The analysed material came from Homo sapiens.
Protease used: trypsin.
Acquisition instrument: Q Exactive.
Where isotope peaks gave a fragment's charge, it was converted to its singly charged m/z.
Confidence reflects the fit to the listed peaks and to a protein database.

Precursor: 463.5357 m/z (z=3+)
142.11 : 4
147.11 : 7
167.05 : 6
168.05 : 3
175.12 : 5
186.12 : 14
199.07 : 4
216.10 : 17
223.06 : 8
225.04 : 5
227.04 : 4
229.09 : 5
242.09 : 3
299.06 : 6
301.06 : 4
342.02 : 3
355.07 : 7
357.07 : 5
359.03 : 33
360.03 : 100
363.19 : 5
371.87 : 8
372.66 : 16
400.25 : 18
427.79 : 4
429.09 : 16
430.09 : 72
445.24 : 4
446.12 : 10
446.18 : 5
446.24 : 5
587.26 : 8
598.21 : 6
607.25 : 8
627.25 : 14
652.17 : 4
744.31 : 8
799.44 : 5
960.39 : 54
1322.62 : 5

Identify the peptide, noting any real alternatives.
1. TNNVSEHEDTDK	99%

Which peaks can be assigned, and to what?
  147.11 y1
  363.19 y3
  607.25 y5
  744.31 y6
  372.66 y6++
  960.39 y8
  587.26 y10++
  216.10 b2
  199.07 b2-NH3

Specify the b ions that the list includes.
b2.